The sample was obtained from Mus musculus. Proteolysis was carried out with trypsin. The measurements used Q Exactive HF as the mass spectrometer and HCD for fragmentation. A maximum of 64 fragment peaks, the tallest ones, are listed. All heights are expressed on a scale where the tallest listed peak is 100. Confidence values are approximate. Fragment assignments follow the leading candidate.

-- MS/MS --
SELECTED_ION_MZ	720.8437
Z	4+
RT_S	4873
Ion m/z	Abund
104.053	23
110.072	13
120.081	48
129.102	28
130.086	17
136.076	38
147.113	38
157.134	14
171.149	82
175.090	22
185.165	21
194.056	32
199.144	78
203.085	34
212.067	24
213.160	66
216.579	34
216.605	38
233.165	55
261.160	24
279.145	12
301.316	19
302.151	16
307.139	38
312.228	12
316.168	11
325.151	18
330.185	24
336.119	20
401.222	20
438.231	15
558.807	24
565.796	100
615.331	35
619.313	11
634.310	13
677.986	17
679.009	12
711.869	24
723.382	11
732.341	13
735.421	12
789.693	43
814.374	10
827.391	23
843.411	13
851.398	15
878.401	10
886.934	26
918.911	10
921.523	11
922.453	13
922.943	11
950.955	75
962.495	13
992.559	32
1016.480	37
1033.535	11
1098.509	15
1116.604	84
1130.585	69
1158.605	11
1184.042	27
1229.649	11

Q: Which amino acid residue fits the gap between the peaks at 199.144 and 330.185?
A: Delta = 131.041; match: methionine (M) (residue mass 131.040).

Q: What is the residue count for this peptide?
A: 28 residues.

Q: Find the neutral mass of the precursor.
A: 2879.346 Da, i.e. (m/z − 1.00728) × 4.

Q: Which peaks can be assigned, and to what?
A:
m/z 147.113: y1+
m/z 1158.605: y11+
m/z 723.382: y14++
m/z 843.411: y16++
m/z 886.934: y17++
m/z 922.453: y18++
m/z 950.955: y19++
m/z 634.310: y19+++
m/z 1016.480: y20++
m/z 677.986: y20+++
m/z 732.341: y21+++
m/z 1184.042: y23++
m/z 789.693: y23+++
m/z 827.391: y24+++
m/z 199.144: b2+
m/z 330.185: b3+
m/z 401.222: b4+
m/z 918.911: b19++
m/z 129.102: y1-H2O+
m/z 130.086: y1-NH3+
m/z 279.145: y5-NH3++
m/z 878.401: y17-NH3++
m/z 171.149: a2+
m/z 302.151: internal VMA
m/z 316.168: internal MAL
m/z 336.119: internal GDY
m/z 104.053: imm(M)
m/z 110.072: imm(H)
m/z 136.076: imm(Y)

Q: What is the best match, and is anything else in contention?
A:
* VVMALGDYMGASCHACIGGTNVRAEVQK (99%)